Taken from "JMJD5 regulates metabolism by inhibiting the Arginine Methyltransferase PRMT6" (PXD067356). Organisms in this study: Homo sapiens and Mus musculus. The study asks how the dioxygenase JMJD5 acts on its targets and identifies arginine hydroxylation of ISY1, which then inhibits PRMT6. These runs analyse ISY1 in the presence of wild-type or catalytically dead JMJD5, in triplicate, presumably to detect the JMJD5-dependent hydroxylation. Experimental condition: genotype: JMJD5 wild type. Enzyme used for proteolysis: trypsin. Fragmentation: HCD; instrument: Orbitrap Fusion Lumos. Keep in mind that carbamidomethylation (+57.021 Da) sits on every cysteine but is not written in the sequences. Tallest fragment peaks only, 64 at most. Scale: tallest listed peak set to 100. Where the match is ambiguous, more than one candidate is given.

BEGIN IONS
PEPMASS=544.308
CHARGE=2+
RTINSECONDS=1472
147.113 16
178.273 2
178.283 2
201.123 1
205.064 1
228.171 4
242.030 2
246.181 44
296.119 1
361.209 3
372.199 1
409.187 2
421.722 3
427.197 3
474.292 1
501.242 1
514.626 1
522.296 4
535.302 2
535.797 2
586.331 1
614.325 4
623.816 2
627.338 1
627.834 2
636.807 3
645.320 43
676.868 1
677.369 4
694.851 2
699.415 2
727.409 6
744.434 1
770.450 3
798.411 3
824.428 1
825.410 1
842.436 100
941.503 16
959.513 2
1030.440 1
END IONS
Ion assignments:
* 147.113 = y1
* 228.171 = y2-H2O
* 246.181 = y2
* 361.209 = y3
* 372.199 = b3
* 421.722 = b7^2
* 474.292 = y4
* 501.242 = b4
* 535.302 = parent-H2O^2
* 535.797 = parent-NH3^2
* 586.331 = a5
* 614.325 = b5
* 699.415 = a6
* 727.409 = b6
* 824.428 = b7-H2O
* 825.410 = b7-NH3
* 842.436 = b7
* 941.503 = b8
Match: TNRELLDVK - 99%
Chemical formula: C46H82N14O16 | Monoisotopic mass: 1086.6033 Da | Matched intensity: 70% | Bonds covered: 6 of 8 | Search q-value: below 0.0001 | Protein: Uveal autoantigen with coiled-coil domains and ankyrin repeats (UACA, Q9BZF9) | Residues the ladder does not order: T1-R3